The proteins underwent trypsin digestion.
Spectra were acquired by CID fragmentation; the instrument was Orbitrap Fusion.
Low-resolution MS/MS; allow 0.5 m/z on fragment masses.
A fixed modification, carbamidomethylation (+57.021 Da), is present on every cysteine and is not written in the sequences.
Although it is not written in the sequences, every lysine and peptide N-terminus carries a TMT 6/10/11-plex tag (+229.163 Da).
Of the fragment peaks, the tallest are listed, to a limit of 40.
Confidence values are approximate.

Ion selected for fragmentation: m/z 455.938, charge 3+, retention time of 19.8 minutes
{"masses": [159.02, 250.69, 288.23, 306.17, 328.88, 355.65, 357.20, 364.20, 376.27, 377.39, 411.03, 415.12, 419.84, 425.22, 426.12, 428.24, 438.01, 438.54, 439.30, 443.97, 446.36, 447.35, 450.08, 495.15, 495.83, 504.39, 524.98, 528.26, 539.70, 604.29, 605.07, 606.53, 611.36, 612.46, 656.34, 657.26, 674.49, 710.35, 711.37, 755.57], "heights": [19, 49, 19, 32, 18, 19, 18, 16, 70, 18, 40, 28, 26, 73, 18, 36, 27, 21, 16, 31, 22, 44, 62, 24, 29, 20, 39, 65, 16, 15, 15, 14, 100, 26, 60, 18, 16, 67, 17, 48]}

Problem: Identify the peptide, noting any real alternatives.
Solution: QGIQVWHLR
ID confidence: 0.99

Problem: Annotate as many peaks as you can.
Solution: {"159.02": "imm W", "288.23": "y(2)", "306.17": "y(4)++", "328.88": "b(4)++", "355.65": "y(5)++", "415.12": "b(2)", "419.84": "y(6)++", "425.22": "y(3)", "426.12": "y(3) 13C", "450.08": "precursor-H2O+++", "528.26": "b(3)", "539.70": "b(7)++", "611.36": "y(4)", "612.46": "y(4) 13C", "656.34": "b(4)", "657.26": "b(4) 13C", "710.35": "y(5)", "711.37": "y(5) 13C", "755.57": "b(5)"}

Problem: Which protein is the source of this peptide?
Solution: Outer membrane protein Slp (slp, P37194), residues 139 to 147.

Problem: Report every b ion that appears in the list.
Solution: b2, b3, b4, b5 and b7.